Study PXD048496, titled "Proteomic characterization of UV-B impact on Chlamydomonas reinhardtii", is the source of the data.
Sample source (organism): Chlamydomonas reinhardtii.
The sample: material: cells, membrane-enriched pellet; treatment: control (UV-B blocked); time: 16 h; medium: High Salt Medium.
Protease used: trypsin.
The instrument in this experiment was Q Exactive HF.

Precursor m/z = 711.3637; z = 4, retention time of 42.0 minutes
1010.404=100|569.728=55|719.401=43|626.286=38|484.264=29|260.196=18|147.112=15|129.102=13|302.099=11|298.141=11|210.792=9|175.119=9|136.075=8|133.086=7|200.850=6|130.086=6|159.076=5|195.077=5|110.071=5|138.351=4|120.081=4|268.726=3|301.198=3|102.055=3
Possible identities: {"(+27.99)-SADGDEGGRHQLIGATVGSDNKLYIIK": "30%"}
Neutral mass: 2841.426 Da
Fragment annotation: 147.11 y1; 260.20 y2; 302.10 b3; 1010.40 b10; 569.73 b11++; 129.10 y1-H2O; 130.09 y1-NH3; 159.08 a2; 102.06 Imm-E; 110.07 Imm-H; 136.08 Imm-Y